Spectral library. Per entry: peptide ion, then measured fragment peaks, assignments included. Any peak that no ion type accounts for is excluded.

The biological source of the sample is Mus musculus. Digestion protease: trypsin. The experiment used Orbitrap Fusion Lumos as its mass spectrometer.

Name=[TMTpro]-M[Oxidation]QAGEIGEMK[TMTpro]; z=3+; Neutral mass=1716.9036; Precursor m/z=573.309
peak_mz	RA	annotation
305.214	44	whole tag
451.319	100	y1
452.249	18	b1
580.308	25	b2
582.360	29	y2
644.370	6	b4-CH4SO
651.345	16	b3
708.366	19	b4
711.401	14	y3
768.424	22	y4
773.410	22	b5-CH4SO
809.413	7	a5
837.409	58	b5
END
Estimated probability: 99%